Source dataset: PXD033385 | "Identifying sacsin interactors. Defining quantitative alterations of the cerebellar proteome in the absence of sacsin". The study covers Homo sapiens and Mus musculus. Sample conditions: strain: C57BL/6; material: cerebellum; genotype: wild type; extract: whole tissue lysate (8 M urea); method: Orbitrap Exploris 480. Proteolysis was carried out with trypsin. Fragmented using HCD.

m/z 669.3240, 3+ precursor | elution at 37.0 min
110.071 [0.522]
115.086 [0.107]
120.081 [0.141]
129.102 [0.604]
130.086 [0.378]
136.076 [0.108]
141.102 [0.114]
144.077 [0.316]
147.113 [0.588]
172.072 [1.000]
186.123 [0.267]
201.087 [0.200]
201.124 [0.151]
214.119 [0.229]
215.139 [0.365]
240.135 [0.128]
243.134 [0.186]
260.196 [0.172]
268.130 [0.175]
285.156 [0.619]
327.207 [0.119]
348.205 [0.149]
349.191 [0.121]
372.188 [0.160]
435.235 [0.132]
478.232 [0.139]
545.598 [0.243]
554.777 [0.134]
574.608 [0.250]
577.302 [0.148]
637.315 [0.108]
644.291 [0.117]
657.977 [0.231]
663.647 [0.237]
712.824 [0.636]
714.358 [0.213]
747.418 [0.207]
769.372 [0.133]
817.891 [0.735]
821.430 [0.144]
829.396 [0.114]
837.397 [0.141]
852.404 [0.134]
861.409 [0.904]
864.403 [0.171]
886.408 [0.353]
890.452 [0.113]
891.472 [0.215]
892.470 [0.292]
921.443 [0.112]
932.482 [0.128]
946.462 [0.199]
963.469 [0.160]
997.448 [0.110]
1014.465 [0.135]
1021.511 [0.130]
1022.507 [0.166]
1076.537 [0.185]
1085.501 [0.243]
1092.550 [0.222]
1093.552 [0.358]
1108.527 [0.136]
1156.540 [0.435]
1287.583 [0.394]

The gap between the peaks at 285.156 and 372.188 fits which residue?
The gap amounts to 87.032; the matching residue is serine (S) at residue mass 87.032.

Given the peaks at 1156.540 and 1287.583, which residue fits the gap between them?
The observed gap, 131.043, agrees with the residue mass of methionine (M), 131.040.

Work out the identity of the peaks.
147.11: y1
349.19: y3
478.23: y4
577.30: y5
714.36: y6
829.40: y7
886.41: y8
1014.47: y9
1085.50: y10
1156.54: y11
1287.58: y12
644.29: y12^2
712.82: y13^2
769.37: y14^2
817.89: y15^2
861.41: y16^2
574.61: y16^3
946.46: y18^2
172.07: b2
285.16: b3
372.19: b4
129.10: y1-H2O
130.09: y1-NH3
997.45: y9-NH3
852.40: y16-H2O^2
268.13: b3-NH3
144.08: a2
663.65: parent-NH3^3
201.12: internal LS
348.21: internal PLH
435.24: internal SPLH
110.07: H immonium

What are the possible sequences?
NGLSPLHMAAQGDHVECVK - 99%